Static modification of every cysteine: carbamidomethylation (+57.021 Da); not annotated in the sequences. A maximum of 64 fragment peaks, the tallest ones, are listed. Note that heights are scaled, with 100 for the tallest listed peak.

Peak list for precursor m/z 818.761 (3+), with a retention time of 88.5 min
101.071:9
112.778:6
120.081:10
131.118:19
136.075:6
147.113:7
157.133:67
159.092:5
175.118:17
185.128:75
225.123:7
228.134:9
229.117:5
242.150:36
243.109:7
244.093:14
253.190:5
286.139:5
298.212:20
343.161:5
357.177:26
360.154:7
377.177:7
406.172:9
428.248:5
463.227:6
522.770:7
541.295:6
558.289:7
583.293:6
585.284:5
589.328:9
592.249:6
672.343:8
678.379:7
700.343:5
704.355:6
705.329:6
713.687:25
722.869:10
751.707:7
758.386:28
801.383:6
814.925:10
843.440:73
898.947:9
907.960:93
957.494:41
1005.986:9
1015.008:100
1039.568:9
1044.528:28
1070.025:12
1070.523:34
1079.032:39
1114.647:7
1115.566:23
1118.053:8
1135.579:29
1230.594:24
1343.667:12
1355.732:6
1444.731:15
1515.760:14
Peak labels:
mz,ion
1015.01,y19^2
907.96,y17^2
185.13,b2
843.44,y16^2
157.13,a2
957.49,y18^2
1079.03,y20^2
242.15,int LQ
1070.52,y20-17^2
1135.58,y21^2
1044.53,y9
758.39,y14^2
357.18,int LQD
1230.59,y11
1115.57,y10
298.21,b3
175.12,y1
1444.73,y13
1515.76,y14
244.09,int QD
1070.03,y20-18^2
1343.67,y12
814.93,y15^2
722.87,y13^2
101.07,immonium Q
589.33,y5
898.95,y17-18^2
672.34,y12^2
360.15,y3-17
377.18,y3
522.77,y9^2
558.29,y10^2
541.30,b5
704.36,y6
229.12,int VE
286.14,int VEG
343.16,int QDV
Potential peptides:
- AILQDVEGLATLDAPKDDIVSDR (0.99)
Molecular formula: C105H176N28O39
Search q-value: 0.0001
Residues whose order the peaks leave open: A1-I2, P15-D17, I19-V20, S21-D22

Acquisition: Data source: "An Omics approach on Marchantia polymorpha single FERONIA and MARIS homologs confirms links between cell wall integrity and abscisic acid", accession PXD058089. The sample material stems from Marchantia polymorpha. Conditions of this sample: run type: fraction series; material: thallus with rhizoids; pooled conditions: Tak-1, Tak-2, Mpfer-1, Mpmri-1; extract: strong cation exchange fractionation; fraction: SCX fraction 6. The proteins had been digested by trypsin. Which instrument and fragmentation? Q Exactive Plus and HCD.